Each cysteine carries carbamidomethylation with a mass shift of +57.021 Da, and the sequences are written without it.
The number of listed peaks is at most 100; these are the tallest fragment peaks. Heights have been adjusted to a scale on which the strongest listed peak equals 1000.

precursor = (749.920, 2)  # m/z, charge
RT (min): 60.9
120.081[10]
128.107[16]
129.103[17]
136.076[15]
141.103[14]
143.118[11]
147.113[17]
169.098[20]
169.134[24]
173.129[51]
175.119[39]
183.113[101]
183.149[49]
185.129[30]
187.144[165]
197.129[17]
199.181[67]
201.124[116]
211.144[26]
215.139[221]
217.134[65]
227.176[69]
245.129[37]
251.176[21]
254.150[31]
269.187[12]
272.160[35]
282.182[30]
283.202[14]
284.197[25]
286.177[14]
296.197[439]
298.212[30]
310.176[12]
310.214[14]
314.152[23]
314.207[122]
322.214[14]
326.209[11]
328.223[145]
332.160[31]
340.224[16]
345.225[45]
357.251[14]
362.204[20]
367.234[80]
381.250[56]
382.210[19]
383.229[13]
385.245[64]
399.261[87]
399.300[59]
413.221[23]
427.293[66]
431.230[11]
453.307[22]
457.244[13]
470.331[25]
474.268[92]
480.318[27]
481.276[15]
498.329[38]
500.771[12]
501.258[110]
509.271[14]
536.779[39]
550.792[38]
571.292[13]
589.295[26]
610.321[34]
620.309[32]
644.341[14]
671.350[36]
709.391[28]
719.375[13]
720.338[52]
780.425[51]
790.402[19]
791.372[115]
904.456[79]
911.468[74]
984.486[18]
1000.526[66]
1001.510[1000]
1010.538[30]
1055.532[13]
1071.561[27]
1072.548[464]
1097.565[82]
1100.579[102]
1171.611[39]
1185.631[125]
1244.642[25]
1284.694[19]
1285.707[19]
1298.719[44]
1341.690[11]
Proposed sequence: TLLAVPNAVYFYK (0.75); other (0.25)
Fragment matches: 147.113 = y(1) | 310.176 = y(2) | 457.244 = y(3) | 620.309 = y(4) | 719.375 = y(5) | 904.456 = y(7) | 1001.510 = y(8) | 501.258 = y(8)(2+) | 1100.579 = y(9) | 550.792 = y(9)(2+) | 1171.611 = y(10) | 1284.694 = y(11) | 215.139 = b(2) | 328.223 = b(3) | 399.261 = b(4) | 498.329 = b(5) | 129.103 = y(1)-H2O | 984.486 = y(8)-NH3 | 197.129 = b(2)-H2O | 310.214 = b(3)-H2O | 381.250 = b(4)-H2O | 480.318 = b(5)-H2O | 187.144 = a(2) | 470.331 = a(5) | 284.197 = internal LAV | 298.212 = internal LLA | 382.210 = internal AVPN | 120.081 = imm. F | 136.076 = imm. Y | 1285.707 = y(11) iso1
Another precursor seems to contribute: ASPFSVMAVTFTNK, charge 2, m/z 750.38; its peaks: 362.204 = y(3) | 509.271 = y(4) | 589.295 = b(6) | 610.321 = y(5) | 709.391 = y(6) | 720.338 = b(7) | 780.425 = y(7) | 791.372 = b(8) | 911.468 = y(8) | 1010.538 = y(9) | 1097.565 = y(10) | 1244.642 = y(11) | 1341.690 = y(12)

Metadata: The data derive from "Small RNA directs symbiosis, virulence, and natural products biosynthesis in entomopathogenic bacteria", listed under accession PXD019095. Species of origin: Photorhabdus laumondii. Proteins were digested with trypsin. Run on Q Exactive.